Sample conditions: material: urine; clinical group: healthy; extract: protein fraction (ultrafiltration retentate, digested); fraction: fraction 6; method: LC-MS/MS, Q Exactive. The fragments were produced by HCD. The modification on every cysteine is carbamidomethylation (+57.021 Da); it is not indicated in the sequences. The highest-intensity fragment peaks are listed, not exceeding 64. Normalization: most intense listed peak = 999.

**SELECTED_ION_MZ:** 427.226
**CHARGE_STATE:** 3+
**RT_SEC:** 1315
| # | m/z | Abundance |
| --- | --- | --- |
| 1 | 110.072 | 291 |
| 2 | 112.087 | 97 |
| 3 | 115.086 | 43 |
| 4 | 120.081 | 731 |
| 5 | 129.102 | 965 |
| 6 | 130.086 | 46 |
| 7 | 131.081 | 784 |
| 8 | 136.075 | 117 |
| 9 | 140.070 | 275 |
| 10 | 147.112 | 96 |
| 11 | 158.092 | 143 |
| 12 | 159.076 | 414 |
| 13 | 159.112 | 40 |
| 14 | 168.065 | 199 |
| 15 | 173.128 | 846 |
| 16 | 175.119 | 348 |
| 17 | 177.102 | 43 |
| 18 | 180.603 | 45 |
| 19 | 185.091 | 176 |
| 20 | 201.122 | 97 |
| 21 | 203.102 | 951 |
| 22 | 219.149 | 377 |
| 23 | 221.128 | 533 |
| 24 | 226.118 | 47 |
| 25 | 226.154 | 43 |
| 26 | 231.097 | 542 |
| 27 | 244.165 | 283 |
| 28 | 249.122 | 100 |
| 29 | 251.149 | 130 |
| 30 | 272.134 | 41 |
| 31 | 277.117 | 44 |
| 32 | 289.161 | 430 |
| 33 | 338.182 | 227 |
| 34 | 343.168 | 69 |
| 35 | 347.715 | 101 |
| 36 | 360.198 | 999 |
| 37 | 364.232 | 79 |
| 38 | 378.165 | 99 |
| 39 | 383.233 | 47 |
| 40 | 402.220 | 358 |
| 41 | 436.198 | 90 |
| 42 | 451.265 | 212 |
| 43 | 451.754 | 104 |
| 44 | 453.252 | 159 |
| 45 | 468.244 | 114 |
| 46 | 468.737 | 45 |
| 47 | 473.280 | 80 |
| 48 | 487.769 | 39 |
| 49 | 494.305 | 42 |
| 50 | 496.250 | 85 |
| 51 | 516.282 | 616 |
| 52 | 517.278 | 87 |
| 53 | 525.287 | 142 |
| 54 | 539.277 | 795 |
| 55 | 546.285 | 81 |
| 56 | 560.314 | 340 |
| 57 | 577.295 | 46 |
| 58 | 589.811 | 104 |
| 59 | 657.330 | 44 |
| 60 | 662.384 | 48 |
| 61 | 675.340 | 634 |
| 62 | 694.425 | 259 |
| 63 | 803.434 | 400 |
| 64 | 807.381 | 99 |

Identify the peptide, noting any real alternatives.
{"TEFVKDSIAGGR": "very strong, 99%"}

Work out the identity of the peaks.
mz,ion
175.12,y1
289.16,y3
360.20,y4
180.60,y4^2
473.28,y5
560.31,y6
675.34,y7
803.43,y8
402.22,y8^2
451.75,y9^2
525.29,y10^2
589.81,y11^2
231.10,b2
378.17,b3
807.38,b7
158.09,y1-17
272.13,y3-17
343.17,y4-17
657.33,y7-18
516.28,y10-18^2
203.10,a2
173.13,int(SI-28)
201.12,int(SI)
249.12,int(EF-28)
277.12,int(EF)
112.09,imm R-17
120.08,imm F

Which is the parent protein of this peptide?
Butyrophilin-like protein 3 (BTNL3, Q6UXE8), residues 85 to 96.

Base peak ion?
m/z 360.198: y4, the last 4 residues (AGGR), charge 1+.

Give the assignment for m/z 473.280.
The annotation at m/z 473.280 is y5, which stands for the last 5 residues (IAGGR), charge 1+.